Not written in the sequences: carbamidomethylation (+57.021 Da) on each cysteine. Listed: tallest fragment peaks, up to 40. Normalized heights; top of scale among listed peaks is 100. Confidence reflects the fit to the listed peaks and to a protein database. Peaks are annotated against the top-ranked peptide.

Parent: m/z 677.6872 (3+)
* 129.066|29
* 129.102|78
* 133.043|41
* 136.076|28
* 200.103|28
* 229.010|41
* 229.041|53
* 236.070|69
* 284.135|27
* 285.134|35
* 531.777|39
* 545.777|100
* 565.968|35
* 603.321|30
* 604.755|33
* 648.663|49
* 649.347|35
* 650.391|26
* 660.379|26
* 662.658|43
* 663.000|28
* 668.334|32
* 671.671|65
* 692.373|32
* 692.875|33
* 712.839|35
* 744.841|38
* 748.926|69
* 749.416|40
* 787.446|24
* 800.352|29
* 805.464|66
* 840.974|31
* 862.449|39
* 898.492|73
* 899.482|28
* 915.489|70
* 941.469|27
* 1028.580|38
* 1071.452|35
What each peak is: y2 (236.070) | b12++ (692.373) | b13++ (748.926) | b14++ (805.464) | b15++ (840.974) | b16++ (898.492) | precursor-H2O+++ (671.671) | imm. C(cam) (133.043) | b12++ M+1 (692.875)
Candidate: KTDSRDKPLKDVIIADCG, probability 90%
PTMs: only the fixed ones
Calculated mass: 2030.0466 Da
Precursor mass error: -3.4 ppm
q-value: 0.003
Protein: Peptidyl-prolyl cis-trans isomerase B (PPIB, P23284)
Taxon: Homo sapiens
Measured neutral mass: 2030.040 Da
Residues the ladder does not order: K1-V12, C17-G18

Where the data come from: Source organism: Homo sapiens. Sample details: material: frontal cortex; clinical group: Alzheimer's disease. The peptides come from proteins digested with Lys-N. The mass spectrometer used was Orbitrap Eclipse, with HCD as the fragmentation method.